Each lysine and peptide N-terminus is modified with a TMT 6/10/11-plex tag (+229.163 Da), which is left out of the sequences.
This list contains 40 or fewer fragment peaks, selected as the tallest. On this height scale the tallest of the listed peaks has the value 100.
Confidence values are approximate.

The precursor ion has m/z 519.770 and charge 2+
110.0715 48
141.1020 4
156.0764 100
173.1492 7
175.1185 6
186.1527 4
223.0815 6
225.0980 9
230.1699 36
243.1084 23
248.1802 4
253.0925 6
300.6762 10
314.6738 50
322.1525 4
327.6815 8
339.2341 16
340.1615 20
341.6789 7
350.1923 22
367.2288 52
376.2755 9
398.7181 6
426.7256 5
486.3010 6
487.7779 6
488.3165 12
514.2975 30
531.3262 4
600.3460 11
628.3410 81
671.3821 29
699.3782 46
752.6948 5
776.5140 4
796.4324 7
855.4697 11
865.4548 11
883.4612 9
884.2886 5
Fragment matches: 156.0764 y1+; 628.3410 b3+; 367.2288 b1+; 110.0715 Imm-H; 699.3782 b4+; 230.1699 intact tag; 514.2975 b2+; 671.3821 a4+; 243.1084 y2+; 350.1923 b4++; 340.1615 y3+; 339.2341 a1+; 600.3460 a3+; 855.4697 a6+; 865.4548 b6-H2O+; 883.4612 b6+; 225.0980 y2-H2O+; 796.4324 b5+; 341.6789 b4-NH3++; 486.3010 a2+; 398.7181 b5++; 322.1525 y3-H2O+
ID: HFNAPSH
Chance of being right: 99%
PTMs: only the fixed ones
Monoisotopic mass: 1037.5246 Da
Protein: KOW domain-containing protein (LOC608703, A0A8C0QEM3)
Species: Canis lupus
Specificity: one end was not made by the enzyme
Residues the ladder does not order: none

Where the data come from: Sample: Canis lupus familiaris. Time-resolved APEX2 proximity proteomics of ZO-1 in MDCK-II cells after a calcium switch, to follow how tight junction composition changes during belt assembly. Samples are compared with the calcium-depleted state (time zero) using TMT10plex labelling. Recorded for this sample: strain: MDCK-II. enzyme=trypsin. The instrument was Orbitrap Fusion Lumos.